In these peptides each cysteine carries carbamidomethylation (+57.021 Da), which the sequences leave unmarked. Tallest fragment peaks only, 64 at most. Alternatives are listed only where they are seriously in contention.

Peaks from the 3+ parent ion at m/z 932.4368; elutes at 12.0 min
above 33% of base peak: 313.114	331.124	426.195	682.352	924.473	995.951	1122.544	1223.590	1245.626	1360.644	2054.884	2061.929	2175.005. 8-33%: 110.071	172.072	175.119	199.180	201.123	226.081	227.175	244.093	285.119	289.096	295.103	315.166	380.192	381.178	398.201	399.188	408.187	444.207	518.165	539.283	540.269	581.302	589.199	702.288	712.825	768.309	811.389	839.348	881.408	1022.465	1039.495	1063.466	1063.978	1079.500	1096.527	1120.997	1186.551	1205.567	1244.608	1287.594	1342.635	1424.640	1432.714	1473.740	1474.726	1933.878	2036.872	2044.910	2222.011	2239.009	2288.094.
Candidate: ENSLILAGGDCQLHTM[Oxidation]DLETGTFTR, firm, 99%
Precursor mass error: -0.6 ppm; Precursor neutral mass: 2794.289 Da; Order taken from the database: E1-N2, G8-L13, G21-T24
What each peak is:
| m/z | ion |
|---|---|
| 1223.59 | y11-CH4SO |
| 313.11 | b3-H2O |
| 1360.64 | y12-CH4SO |
| 2061.93 | y19-CH4SO |
| 2175.01 | y20-CH4SO |
| 426.20 | b4-H2O |
| 924.47 | y8 |
| 1122.54 | y10-CH4SO |
| 331.12 | b3 |
| 2054.88 | y18 |
| 682.35 | y6 |
| 1039.50 | y9 |
| 2239.01 | y20 |
| 1424.64 | y12 |
| 1287.59 | y11 |
| 226.08 | b2-H2O |
| 811.39 | y7 |
| 244.09 | b2 |
| 444.21 | b4 |
| 581.30 | y5 |
| 1933.88 | y17-CH4SO |
| 175.12 | y1 |
| 2288.09 | y21-CH4SO |
| 315.17 | internal NSL |
| 199.18 | internal LI-CO |
| 539.28 | b5-H2O |
| 1063.47 | y19^2+ |
| 1022.47 | y9-NH3 |
| 289.10 | internal CQ |
| 712.83 | y12^2+ |
| 2036.87 | y18-H2O |
| 227.18 | internal LI |
| 201.12 | internal SL |
| 110.07 | imm(H) |
| 540.27 | b5-NH3 |
| 1186.55 | y10 |

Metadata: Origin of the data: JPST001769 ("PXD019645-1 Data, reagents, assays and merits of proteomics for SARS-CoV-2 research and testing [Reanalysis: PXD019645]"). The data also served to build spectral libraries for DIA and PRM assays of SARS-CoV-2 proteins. Proteolytic enzyme: trypsin. Measured on Orbitrap Fusion Lumos.